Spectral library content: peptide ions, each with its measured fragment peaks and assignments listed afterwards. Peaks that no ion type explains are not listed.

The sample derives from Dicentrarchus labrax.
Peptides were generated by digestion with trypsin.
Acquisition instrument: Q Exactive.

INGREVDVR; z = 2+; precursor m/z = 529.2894
84.045	25 = imm E-H2O
86.097	146 = imm L/I
102.055	15 = imm E
112.087	11 = imm R-NH3
158.092	30 = y1-NH3
175.119	165 = y1
256.177	12 = y2-H2O
257.160	50 = a3
274.187	1000 = y2
372.187	11 = y3-NH3
389.213	33 = y3
488.282	59 = y4
570.295	50 = b5
784.389	15 = b7
Estimated confidence: 95%

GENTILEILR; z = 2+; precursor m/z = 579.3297
84.045	150 = imm E-H2O
86.097	886 = imm L/I
87.056	160 = imm N
102.055	111 = imm E
158.092	43 = y1-NH3
159.076	246 = a2
175.119	293 = y1
187.071	233 = b2
187.144	55 = TI-CO internal
188.103	55 = NT-CO internal
197.128	64 = TI-H2O internal
198.087	102 = NT-H2O internal
199.181	60 = IL-CO internal
215.139	58 = TI internal
216.098	127 = NT internal
227.175	62 = IL internal
243.134	84 = LE internal
271.176	83 = y2-NH3
288.203	181 = y2
301.114	71 = b3
356.218	46 = ILE internal
384.151	201 = b4-H2O
401.287	174 = y3
402.162	97 = b4
497.234	45 = b5-H2O
530.330	291 = y4
643.413	1000 = y5
756.497	369 = y6
857.547	120 = y7
971.585	61 = y8
Estimated confidence: 99%

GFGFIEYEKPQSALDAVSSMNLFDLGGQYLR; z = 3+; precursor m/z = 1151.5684
243.134	159 = IE internal
262.118	192 = b3
288.203	158 = y2
333.122	72 = SMN internal
352.164	66 = FGF internal
375.203	68 = NLF internal
381.192	267 = a4
384.189	62 = PQSA internal
409.187	187 = b4
451.266	175 = y3
494.276	178 = a5
522.270	122 = b5
579.322	84 = y4
612.298	177 = PQSALD internal
619.320	64 = y5-NH3
623.317	125 = a6
636.346	233 = y5
651.309	63 = b6
693.367	1000 = y6
806.451	885 = y7
841.912	84 = b15 2+
921.479	674 = y8
943.417	118 = b8
1068.547	998 = y9
1181.625	304 = y10
1295.672	486 = y11
1426.714	213 = y12
1496.732	69 = y13-NH3
1513.746	272 = y13
1583.760	107 = y14-NH3
1600.778	531 = y14
1601.777	577 = y14 iso1
1770.876	156 = y16
1852.925	118 = b17
Estimated confidence: 99%